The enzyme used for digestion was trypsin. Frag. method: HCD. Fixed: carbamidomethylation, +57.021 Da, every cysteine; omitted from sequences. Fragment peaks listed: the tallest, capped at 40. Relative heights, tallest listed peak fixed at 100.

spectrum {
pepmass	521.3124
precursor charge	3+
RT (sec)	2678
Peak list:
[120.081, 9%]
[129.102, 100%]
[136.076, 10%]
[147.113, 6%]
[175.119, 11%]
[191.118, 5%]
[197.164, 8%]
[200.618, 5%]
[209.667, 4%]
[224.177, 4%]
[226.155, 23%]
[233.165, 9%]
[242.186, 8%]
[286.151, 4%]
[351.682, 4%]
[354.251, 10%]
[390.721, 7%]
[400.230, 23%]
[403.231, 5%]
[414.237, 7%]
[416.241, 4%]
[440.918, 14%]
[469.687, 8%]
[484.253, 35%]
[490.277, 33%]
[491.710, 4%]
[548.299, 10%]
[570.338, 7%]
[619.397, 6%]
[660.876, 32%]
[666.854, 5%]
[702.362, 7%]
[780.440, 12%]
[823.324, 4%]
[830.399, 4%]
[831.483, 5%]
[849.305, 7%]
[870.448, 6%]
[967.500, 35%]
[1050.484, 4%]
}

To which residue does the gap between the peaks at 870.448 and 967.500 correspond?
Observed difference: 97.052. Matching residue: proline (P). Residue mass: 97.053.

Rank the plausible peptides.
KIPKKPPAPDPFAR
How sure: 99%

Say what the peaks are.
120.081	imm(F)
175.119	y1+
224.177	b2-H2O+
242.186	b2+
351.682	y6++
354.251	PKK internal
440.918	y12+++
484.253	y9++
490.277	y4+
548.299	y10++
619.397	PKKPPA internal
660.876	y12++
702.362	y6+
870.448	y8+
967.500	y9+